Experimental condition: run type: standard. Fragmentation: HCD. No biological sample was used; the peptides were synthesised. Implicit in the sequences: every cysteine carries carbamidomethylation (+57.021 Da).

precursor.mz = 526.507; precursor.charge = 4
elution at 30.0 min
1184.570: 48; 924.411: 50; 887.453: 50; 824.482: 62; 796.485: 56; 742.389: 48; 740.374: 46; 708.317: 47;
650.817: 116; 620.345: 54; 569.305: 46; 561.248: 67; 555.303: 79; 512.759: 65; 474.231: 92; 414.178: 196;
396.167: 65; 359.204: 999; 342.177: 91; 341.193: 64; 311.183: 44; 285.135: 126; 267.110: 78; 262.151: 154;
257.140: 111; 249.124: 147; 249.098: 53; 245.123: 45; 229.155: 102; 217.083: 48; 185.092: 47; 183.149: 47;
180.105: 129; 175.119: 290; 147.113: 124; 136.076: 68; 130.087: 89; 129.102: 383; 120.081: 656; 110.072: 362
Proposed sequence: FEHFFLHREGISEDPSR
Assignment confidence: confident
Monoisotopic mass: 2101.9970 Da
Intensity explained: 73%
Bond coverage: 8 of 16
Measured neutral mass: 2101.999 Da
Order not shown by the fragments: F1-H3, L6-G10, I11-E13
Identified fragments: 110.072 is Imm-H | 120.081 is Imm-F | 175.119 is y1 | 180.105 is y3 2+ | 185.092 is internal PS | 217.083 is internal SE | 245.123 is y2-NH3 | 249.098 is internal EH-H2O | 249.124 is a2 | 257.140 is internal HF-CO | 262.151 is y2 | 267.110 is internal EH | 285.135 is internal HF | 341.193 is y3-H2O | 342.177 is y3-NH3 | 359.204 is y3 | 396.167 is b3-H2O | 414.178 is b3 | 474.231 is y4 | 561.248 is b4 | 650.817 is b10 2+ | 708.317 is b5